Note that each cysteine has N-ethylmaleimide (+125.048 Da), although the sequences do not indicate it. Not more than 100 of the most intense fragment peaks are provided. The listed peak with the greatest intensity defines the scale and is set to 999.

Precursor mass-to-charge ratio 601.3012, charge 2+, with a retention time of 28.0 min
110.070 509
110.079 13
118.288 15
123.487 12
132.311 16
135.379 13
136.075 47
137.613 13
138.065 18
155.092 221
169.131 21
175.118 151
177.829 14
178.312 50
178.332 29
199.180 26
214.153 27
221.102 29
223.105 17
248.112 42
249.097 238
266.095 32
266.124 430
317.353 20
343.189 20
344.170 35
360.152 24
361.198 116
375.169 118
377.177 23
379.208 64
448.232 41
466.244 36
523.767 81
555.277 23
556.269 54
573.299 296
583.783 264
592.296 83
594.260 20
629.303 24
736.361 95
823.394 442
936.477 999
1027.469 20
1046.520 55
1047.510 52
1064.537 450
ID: HQLSYPVSDR (99%)
Modified residues: none | Molecular formula: C52H80N16O17 | Precursor mass error: -0.7 ppm | Intensity explained: 80% | Precursor neutral mass: 1200.588 Da | Order not shown by the fragments: P6-V7, S8-D9
Peaks accounted for: y8 936.477 | imm(H) 110.070 | y9 1064.537 | y7 823.394 | b2 266.124 | y5 573.299 | b2-17 249.097 | y1 175.118 | b3-18 361.198 | y6 736.361 | prec-18^2 592.296 | y9-18^2 523.767 | b3 379.208 | y9-18 1046.520 | y5-17 556.269 | y9-17 1047.510 | imm(Y) 136.075 | b2-18 248.112 | b4-18 448.232 | b4 466.244 | y3-17 360.152 | b5 629.303 | y3 377.177

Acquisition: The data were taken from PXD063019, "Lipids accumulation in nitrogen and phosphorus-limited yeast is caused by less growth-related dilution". The study covers Yarrowia lipolytica and Rhodotorula toruloides. Sample details: strain: IFO0880; material: cells; method: label-free data-dependent acquisition, Orbitrap Fusion Lumos. Enzyme used for proteolysis: trypsin. Peptides were fragmented with HCD.